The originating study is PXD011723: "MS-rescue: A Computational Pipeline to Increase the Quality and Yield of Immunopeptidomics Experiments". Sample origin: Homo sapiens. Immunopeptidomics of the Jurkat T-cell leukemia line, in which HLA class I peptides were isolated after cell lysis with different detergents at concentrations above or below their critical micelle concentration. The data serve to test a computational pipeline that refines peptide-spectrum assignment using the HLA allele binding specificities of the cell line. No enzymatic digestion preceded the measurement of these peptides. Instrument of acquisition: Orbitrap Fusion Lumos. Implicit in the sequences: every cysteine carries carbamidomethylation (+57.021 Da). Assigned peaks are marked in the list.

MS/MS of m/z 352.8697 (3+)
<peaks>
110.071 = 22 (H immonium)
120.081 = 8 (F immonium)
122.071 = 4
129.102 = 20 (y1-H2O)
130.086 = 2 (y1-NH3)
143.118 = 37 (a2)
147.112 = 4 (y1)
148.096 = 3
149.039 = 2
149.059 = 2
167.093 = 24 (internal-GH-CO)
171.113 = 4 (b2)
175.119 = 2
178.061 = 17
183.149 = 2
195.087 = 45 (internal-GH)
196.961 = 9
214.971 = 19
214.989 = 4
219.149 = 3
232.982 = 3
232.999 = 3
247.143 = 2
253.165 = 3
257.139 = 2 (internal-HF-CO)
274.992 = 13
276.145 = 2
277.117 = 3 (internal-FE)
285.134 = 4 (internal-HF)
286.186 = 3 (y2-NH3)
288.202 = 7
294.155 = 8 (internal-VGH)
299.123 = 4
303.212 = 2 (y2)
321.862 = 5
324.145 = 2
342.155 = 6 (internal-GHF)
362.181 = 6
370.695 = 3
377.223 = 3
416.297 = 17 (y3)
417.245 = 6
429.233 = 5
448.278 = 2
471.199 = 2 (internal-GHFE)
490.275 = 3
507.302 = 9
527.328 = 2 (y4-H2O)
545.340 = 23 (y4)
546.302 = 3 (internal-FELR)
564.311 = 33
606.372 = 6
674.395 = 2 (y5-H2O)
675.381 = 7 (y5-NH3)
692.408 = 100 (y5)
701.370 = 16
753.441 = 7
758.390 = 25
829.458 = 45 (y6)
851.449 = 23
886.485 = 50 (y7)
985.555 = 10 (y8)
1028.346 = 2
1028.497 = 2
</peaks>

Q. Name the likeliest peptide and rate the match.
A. AVGHFELRK (99%)